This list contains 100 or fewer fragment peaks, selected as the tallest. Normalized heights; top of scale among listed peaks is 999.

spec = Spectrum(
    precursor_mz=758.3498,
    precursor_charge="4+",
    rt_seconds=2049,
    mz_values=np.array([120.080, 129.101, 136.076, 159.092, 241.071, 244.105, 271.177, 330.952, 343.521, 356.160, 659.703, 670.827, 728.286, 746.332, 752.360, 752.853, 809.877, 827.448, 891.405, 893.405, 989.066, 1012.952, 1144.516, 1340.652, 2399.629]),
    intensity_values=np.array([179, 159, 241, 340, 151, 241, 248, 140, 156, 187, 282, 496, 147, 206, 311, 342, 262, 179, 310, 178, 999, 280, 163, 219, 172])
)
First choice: EKTGAGSDFLGWYDYPVAYDKEEYAR (prob. 90%)
Molecular formula: C139H192N32O45
Share of listed intensity explained: 48%
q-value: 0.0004
From protein: Glucose-6-phosphate isomerase (pgi, A0A4V1GLI7)
Position in protein: 33-58
Organism: Eubacterium maltosivorans
Precursor neutral mass: 3029.370 Da
Peak labels: 120.080 imm F; 136.076 imm Y; 159.092 imm W; 670.827 y11^2; 746.332 b8; 752.360 y12^2; 809.877 y13^2; 891.405 y14^2; 893.405 b9; 1012.952 y16^2; 1144.516 y9; 1340.652 y11

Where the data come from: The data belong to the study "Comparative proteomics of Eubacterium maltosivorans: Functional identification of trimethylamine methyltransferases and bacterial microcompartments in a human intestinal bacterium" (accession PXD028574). The sample comes from Eubacterium maltosivorans. Experimental condition: material: cells; medium: basal medium with 2.5 g/L peptone and 2.5 g/L yeast extract; time: late exponential phase. The protease used was trypsin. Which instrument and fragmentation? Orbitrap Exploris 480 and HCD.